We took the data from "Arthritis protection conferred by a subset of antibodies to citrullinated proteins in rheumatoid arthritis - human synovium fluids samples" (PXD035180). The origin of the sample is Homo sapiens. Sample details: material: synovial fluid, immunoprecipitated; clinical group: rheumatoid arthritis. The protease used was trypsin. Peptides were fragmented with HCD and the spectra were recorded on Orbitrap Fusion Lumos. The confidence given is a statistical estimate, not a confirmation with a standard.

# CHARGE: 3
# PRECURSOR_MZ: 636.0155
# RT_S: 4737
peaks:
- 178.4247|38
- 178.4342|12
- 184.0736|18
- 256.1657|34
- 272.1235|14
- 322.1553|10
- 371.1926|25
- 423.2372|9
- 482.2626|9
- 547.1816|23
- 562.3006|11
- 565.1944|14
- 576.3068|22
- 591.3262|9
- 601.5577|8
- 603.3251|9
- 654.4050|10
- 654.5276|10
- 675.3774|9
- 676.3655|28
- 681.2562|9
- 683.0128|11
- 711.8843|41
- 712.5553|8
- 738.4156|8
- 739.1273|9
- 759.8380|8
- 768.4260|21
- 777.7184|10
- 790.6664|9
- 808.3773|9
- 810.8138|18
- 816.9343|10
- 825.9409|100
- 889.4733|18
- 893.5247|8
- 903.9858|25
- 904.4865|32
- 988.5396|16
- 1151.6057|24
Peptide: VK[Formyl]DLATVYVDVLKDSGR (strong)
Monoisotopic mass: 1905.0207 Da
Observed mass: 1905.025 Da
Order taken from the database: T6-V7, D10-V11, K13-R17
What each peak is:
  562.3006 y5
  675.3774 y6
  889.4733 y8
  988.5396 y9
  1151.6057 y10
  576.3068 y10^2
  676.3655 y12^2
  711.8843 y13^2
  768.4260 y14^2
  825.9409 y15^2
  903.9858 y16^2
  256.1657 b2
  371.1926 b3
  816.9343 y15-H2O^2
  272.1235 internal-K[Formyl]D
  904.4865 y16^2 isotope